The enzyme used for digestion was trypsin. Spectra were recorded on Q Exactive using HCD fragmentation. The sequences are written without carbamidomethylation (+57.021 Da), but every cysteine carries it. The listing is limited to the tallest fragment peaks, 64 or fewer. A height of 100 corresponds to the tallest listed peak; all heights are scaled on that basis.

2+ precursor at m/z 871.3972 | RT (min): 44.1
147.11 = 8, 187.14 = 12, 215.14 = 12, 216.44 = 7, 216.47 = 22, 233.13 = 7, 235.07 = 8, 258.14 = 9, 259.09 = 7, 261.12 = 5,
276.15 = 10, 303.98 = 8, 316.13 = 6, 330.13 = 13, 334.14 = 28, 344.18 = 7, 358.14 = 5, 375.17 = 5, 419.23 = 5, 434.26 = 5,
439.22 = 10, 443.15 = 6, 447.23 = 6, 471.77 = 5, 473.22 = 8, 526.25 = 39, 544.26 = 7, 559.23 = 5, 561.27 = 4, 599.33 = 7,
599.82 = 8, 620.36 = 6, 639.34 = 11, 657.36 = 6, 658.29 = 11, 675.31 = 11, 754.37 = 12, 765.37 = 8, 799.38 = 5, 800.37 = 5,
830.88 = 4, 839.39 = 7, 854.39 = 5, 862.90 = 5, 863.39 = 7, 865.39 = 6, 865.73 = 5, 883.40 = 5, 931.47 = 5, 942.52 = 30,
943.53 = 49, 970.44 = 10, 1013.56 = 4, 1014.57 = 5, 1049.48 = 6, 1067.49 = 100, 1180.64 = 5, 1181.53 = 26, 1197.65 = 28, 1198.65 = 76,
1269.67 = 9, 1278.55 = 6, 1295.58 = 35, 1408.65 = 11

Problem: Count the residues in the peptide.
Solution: 15 residues in total.

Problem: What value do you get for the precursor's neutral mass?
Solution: 1740.780 Da = 2 × (m/z − 1.00728).

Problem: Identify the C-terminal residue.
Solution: It is lysine (K).

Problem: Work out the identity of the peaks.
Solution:
147.11 → y1
233.13 → M[Oxidation]I-CO internal
235.07 → SM[Oxidation] internal
258.14 → y2-H2O
261.12 → M[Oxidation]I internal
276.15 → y2
316.13 → b3-H2O
334.14 → b3
375.17 → M[Oxidation]IN internal
419.23 → a4
439.22 → y3
447.23 → b4
526.25 → y4
561.27 → b5
639.34 → y5
658.29 → b6-NH3
675.31 → b6
754.37 → y6
862.90 → parent-NH3++
863.39 → parent-NH3++ isotope
865.39 → y7-H2O
883.40 → y7
970.44 → y8
1049.48 → y9-H2O
1067.49 → y9
1181.53 → y10
1278.55 → y11-NH3
1295.58 → y11
1408.65 → y12

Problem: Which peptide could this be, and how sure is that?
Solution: VSM[Oxidation]INNPSEDISYEK - 90%
Probable co-eluting peptide: TLEEAPSAPPQSVTVSK/2 at m/z 870.96, with b2 215.14, b3 344.18, y4 434.26, b4 473.22, b5 544.26, y6 620.36, b8 799.38, y9 942.52, y10 1013.56, y12 1197.65